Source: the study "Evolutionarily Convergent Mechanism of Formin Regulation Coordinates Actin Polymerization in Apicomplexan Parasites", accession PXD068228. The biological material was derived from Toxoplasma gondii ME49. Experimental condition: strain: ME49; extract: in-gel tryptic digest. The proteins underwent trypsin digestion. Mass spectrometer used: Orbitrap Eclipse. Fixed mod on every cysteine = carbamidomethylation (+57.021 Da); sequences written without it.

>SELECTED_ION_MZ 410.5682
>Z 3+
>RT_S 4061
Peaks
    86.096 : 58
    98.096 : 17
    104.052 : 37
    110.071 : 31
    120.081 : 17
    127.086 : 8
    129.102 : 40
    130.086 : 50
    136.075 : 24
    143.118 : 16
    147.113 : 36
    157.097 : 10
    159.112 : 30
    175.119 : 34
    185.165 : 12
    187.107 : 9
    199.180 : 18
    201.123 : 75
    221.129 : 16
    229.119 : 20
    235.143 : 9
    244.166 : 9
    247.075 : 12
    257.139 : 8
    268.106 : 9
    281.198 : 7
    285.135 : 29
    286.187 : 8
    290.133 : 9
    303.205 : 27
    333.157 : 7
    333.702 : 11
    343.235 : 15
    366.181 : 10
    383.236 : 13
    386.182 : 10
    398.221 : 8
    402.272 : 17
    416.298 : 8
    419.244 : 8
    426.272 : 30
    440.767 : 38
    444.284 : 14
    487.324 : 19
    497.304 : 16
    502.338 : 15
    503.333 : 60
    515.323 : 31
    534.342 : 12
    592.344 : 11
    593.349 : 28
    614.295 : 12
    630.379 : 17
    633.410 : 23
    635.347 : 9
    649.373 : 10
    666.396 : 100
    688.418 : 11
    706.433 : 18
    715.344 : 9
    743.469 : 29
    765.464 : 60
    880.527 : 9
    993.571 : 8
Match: TTFHLDIVGVK, 0.99
Calculated mass: 1228.6816 Da; Share of listed intensity explained: 30%; Cleavages seen: 7 of 10; Source protein: Ribosome biogenesis protein NSA2 homolog (TGME49_242800, A0A125YNA9); Taxon: Toxoplasma gondii
Marked peaks: Imm-L/I 86.096; Imm-H 110.071; Imm-F 120.081; y1-H2O 129.102; y1-NH3 130.086; y1 147.113; y3 303.205; HLD internal 366.181; TFH internal 386.182; FHL internal 398.221; y4 402.272; y8++ 440.767; y6 630.379; b6 715.344; y7 743.469; y8 880.527